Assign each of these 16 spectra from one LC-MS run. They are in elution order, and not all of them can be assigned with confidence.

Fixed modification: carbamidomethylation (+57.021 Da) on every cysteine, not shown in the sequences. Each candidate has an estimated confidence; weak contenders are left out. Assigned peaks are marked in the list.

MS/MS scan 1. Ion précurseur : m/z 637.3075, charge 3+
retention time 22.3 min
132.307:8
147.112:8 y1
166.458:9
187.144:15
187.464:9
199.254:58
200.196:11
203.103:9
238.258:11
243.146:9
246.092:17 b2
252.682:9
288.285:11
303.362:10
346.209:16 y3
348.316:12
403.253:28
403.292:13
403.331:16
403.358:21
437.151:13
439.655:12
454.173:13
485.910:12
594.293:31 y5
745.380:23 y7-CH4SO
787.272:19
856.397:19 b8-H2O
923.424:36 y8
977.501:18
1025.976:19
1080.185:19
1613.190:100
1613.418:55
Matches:
#1 MNNKPSTTLNSQTM(+15.99)AQK (90%)
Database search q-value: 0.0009

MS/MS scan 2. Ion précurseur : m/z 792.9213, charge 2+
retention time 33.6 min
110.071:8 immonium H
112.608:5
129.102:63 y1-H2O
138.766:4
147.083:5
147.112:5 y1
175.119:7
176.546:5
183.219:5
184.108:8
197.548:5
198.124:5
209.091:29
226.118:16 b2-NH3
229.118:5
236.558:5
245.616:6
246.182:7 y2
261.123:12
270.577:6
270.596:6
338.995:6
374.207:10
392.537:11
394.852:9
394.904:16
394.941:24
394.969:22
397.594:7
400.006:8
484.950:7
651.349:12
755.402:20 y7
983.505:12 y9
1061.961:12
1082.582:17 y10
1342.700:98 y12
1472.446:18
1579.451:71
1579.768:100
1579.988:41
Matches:
#1 NKPYVEVHVGSEVK (90%)
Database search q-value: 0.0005
Protein: Putative heat shock protein 70 (Hsp70) (G4V910)

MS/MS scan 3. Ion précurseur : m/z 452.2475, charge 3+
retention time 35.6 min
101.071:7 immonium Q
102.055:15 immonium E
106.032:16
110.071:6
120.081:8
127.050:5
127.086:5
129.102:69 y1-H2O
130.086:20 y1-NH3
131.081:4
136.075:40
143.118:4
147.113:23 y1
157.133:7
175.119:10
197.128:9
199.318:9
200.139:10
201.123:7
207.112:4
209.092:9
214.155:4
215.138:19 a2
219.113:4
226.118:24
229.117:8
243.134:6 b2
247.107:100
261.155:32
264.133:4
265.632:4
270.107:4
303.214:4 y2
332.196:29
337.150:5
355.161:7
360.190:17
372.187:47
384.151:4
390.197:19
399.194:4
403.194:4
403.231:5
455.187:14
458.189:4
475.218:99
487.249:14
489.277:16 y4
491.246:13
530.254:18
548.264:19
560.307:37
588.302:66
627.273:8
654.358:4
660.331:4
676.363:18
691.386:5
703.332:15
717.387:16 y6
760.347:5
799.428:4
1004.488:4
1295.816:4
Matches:
#1 LEIGPQEVADRK (90%)
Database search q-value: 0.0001
Protein: Proline--tRNA ligase (A0A3Q0KMZ1)

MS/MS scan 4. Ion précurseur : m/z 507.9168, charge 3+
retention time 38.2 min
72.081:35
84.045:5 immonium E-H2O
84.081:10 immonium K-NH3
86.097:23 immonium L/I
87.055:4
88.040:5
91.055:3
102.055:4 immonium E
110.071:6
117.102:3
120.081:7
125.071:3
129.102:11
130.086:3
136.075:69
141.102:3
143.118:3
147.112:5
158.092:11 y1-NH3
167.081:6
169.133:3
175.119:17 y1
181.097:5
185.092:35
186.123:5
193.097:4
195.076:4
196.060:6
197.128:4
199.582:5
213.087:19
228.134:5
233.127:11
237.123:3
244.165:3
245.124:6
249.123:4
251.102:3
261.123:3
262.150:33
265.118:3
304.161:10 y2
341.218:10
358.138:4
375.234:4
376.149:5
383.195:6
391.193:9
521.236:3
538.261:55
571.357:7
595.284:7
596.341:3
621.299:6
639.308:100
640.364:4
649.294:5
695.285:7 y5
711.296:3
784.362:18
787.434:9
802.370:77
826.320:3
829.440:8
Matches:
#1 TKPSAQTIMEMER (90%)
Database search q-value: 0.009
Protein: Putative titin (G4V6G9)
Probable second peptide in the scan: DPYTFESR [z=2] - b2 213.087, y2 262.150, b3 376.149, y3 391.193, y4 538.261, y5 639.308, y6 802.370

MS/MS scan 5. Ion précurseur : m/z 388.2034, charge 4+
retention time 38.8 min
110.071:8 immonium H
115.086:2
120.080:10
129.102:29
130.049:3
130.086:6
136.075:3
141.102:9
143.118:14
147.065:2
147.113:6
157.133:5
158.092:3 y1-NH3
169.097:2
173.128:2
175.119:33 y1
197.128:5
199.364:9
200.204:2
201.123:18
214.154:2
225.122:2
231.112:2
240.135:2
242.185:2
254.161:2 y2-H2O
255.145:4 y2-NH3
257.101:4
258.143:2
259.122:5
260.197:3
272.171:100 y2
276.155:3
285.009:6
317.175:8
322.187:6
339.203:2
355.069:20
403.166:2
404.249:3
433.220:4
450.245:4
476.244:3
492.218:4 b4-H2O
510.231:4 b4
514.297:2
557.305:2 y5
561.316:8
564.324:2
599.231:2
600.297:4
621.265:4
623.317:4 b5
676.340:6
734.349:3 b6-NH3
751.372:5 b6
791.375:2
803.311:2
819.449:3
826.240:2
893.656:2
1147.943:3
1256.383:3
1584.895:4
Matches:
#1 HKDEIQLEGIDPR (99%)
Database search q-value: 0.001

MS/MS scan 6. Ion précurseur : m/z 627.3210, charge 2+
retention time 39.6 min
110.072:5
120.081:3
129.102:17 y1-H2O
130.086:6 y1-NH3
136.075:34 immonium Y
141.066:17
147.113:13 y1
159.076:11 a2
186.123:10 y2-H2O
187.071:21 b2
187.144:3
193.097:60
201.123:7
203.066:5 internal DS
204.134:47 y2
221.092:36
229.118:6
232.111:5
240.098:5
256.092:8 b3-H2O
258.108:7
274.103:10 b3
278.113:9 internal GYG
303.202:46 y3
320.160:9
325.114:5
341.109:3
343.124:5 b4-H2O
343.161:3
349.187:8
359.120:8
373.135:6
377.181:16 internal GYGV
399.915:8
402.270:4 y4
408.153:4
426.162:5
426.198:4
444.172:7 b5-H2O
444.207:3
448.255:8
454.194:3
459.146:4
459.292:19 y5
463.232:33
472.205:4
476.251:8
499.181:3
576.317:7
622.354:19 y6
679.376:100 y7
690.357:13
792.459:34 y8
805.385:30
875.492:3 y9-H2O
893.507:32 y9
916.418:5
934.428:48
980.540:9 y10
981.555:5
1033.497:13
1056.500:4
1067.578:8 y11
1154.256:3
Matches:
#1 ADSSTIGYGVVGK (99%)
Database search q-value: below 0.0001
Protein: Elongation factor Tu (G4V780)
Probable second peptide in the scan: GYVEDNICVGK [z=2] - b2 221.092, b3 320.160, y4 463.232, y5 576.317, y6 690.357, y7 805.385, y8 934.428, y9 1033.497

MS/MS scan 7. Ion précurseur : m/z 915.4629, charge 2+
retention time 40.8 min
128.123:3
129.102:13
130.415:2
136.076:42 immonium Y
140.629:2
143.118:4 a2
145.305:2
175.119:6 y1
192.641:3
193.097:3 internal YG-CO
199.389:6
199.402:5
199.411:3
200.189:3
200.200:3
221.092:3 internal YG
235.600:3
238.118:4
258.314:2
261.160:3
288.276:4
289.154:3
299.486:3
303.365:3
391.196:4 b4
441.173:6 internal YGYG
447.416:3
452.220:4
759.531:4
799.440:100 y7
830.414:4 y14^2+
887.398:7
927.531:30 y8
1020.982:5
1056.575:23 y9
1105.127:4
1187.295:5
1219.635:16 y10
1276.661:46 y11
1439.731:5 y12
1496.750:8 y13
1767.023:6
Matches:
#1 GIYGYGYEKPSAIQQR (99%)
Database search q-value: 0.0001
Protein: RNA helicase (G4LXB6)

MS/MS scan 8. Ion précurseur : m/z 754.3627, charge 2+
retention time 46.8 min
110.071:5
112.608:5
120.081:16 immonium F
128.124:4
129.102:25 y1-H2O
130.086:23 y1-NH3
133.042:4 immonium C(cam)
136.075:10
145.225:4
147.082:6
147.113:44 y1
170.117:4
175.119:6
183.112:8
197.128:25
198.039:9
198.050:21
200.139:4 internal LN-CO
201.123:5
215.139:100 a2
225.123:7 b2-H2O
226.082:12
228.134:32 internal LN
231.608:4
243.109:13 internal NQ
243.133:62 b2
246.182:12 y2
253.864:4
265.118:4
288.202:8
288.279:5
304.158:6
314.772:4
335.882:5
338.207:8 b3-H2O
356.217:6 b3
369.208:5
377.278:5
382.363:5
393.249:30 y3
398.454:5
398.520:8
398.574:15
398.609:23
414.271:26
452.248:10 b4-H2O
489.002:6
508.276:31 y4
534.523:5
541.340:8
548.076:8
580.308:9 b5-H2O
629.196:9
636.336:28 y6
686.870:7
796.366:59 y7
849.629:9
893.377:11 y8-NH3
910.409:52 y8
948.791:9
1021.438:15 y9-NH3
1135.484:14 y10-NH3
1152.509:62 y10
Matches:
#1 ELLNQNCGADFVK (99%)
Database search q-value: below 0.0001

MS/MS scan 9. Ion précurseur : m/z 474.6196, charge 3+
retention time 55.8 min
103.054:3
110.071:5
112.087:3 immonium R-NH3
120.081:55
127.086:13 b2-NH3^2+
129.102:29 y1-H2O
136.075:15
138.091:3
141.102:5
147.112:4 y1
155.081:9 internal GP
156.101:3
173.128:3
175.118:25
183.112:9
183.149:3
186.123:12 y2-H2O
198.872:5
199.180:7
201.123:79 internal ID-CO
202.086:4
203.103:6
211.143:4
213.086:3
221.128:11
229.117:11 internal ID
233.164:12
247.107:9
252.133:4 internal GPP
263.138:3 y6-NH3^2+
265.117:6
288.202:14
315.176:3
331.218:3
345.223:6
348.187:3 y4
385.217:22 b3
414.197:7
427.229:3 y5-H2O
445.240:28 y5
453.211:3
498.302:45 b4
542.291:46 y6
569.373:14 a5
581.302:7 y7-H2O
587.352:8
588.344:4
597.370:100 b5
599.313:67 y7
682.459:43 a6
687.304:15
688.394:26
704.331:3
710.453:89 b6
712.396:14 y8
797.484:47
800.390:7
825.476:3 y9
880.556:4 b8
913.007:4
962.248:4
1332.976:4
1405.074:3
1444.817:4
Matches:
#1 RIDLVLIGPPGSGK (99%)
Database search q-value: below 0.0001
Protein: Adenylate kinase 2 (Smp_061940, A0A3Q0KGQ7)

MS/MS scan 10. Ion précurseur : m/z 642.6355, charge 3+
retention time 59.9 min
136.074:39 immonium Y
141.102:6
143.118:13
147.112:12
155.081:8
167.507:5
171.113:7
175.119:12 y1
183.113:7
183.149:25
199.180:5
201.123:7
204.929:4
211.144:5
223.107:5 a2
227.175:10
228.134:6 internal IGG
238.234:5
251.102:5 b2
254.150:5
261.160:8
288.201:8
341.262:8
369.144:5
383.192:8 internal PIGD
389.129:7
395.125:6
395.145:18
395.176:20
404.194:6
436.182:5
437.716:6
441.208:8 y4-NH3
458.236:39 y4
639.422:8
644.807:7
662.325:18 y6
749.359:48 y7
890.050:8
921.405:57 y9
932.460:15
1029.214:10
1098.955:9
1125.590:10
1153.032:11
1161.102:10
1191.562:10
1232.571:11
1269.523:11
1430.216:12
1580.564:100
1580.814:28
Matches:
#1 YSIGGPGYPIGDSGFPGER (90%)
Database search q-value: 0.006
Protein: Annexin (G4VI63)

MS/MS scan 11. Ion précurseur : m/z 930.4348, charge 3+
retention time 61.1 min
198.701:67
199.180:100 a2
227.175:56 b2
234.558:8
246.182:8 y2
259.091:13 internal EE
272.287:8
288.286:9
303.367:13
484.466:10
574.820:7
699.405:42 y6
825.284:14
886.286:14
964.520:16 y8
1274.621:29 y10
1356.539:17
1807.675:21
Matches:
#1 LLEEWTEEDEQLM(+15.99)YHQPINEVK (60%)

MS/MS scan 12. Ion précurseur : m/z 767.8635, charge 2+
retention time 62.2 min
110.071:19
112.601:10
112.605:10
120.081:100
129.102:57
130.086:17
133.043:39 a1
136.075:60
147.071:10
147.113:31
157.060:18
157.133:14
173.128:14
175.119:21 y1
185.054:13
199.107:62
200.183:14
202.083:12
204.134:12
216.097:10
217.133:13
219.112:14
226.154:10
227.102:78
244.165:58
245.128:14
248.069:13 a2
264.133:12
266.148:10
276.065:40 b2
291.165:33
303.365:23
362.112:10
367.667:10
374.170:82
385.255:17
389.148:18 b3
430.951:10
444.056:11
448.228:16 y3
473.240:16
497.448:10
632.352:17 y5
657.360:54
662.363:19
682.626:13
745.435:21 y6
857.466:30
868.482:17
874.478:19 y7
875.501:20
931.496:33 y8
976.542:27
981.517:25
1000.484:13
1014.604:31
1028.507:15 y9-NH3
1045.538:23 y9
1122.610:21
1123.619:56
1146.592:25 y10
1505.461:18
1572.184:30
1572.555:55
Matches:
#1 CDLTNGEILASWR (90%)
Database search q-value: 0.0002
Protein: B41 domain-containing protein (A0A3Q0KHF0)

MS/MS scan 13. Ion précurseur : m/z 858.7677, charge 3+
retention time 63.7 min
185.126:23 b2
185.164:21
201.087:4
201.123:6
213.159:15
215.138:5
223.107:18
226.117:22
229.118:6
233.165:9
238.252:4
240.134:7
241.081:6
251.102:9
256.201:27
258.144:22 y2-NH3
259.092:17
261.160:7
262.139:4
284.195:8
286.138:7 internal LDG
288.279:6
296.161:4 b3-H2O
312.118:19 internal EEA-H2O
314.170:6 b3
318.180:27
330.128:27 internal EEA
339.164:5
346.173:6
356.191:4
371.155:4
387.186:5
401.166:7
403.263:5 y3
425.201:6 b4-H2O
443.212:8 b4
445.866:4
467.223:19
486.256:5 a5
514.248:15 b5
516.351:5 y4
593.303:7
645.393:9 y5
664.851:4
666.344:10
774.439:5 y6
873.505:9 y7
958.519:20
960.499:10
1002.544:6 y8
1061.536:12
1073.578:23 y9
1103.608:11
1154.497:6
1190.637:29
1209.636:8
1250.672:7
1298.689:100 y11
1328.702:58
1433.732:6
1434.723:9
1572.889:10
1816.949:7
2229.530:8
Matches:
#1 AIEEAISYLDGNPQAEVEELKQK (99%)
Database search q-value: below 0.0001
Protein: Putative heat shock protein 70 (Hsp70) (G4V910)

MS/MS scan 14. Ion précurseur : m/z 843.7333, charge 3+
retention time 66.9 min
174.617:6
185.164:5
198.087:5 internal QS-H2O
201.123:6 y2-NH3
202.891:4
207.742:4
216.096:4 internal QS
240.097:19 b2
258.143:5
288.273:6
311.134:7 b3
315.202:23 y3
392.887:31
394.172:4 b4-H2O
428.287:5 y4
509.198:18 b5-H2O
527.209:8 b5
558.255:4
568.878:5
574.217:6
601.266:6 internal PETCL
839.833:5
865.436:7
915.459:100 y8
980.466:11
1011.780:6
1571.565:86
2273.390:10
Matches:
#1 (-17.03)-QQATDLQQSM(+15.99)LEELPETCLPAK (90%)
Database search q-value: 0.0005

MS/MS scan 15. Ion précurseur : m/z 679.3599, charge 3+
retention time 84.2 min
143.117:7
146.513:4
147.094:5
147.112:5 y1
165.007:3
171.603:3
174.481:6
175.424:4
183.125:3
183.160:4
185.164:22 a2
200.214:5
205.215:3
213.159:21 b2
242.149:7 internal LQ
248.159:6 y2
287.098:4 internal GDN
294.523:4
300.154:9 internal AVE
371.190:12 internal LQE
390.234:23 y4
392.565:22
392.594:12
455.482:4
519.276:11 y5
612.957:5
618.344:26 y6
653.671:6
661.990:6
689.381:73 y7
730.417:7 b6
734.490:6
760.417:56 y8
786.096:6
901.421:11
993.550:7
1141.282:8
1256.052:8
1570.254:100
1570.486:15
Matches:
#1 LVLQEFFGDNLAAVEAATK (99%)
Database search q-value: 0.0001
Protein: Spectrin beta chain (A0A3Q0KNV9)

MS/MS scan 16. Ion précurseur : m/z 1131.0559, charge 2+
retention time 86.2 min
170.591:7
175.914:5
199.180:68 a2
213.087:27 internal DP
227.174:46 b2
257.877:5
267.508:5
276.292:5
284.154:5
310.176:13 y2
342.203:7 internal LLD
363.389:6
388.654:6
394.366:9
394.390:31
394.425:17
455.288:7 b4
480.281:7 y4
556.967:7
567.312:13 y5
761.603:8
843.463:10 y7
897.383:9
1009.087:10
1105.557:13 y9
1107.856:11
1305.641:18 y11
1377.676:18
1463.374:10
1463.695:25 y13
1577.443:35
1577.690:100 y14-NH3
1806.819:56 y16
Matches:
#1 LLLDPDMSAAEFDYLSGIYK (90%)
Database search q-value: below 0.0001
Protein: Dolichyl-diphosphooligosaccharide--protein glycosyltransferase subunit 2 (G4LWX4)

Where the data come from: Sample source (organism): Schistosoma mansoni. Dissected worm fragments were sonicated, denatured with RapiGest, reduced, alkylated and trypsin-digested; 700 ng of peptides per run were separated over a 90 min gradient on a Q Exactive HF in positive mode with Top16 DDA. Sample details: material: esophageal fragment of adult worm; time: adult, 45 days after mouse infection. Protease for the digest: trypsin. Source instrument: Q Exactive HF.